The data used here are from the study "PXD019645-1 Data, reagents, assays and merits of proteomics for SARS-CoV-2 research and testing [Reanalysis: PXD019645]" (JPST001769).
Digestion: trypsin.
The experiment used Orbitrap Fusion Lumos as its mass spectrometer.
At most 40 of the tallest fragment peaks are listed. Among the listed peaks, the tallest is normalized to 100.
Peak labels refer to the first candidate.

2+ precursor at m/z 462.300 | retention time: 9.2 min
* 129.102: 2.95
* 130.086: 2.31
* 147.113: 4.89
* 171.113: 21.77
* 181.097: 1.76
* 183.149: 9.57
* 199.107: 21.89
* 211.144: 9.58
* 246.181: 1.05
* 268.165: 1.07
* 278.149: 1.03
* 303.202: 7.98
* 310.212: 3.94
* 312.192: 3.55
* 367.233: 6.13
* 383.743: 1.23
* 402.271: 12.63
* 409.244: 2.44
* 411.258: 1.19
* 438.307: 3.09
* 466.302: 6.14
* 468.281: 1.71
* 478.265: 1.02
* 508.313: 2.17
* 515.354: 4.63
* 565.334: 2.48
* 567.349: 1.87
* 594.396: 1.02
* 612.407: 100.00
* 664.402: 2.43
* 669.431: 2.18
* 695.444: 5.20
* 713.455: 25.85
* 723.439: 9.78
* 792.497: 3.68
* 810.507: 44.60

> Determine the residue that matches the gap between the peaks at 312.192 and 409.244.
That is a gap of 97.052, so it matches proline (P) (residue mass 97.053).

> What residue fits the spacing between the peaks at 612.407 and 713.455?
Gap: 101.048 | Match: threonine (T) | Residue mass: 101.048

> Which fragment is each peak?
147.113 y1 +K, 246.181 y2 +V, 303.202 y3 +G, 402.271 y4 +V, 515.354 y5 +I, 612.407 y6 +P, 713.455 y7 +T, 810.507 y8 +P, 211.144 b2 +IP, 312.192 b3 +T, 409.244 b4 +P, 129.102 y1-H2O, 130.086 y1-NH3, 695.444 y7-H2O, 792.497 y8-H2O, 183.149 a2, 171.113 PT-CO internal, 181.097 PT-H2O internal, 199.107 PT internal, 310.212 PIV internal, 367.233 PIVG internal, 411.258 TPIV internal, 466.302 PIVGV internal, 508.313 PTPIV internal, 565.334 PTPIVG internal

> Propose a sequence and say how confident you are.
IPTPIVGVK (99%)

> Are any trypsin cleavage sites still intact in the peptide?
Zero missed sites.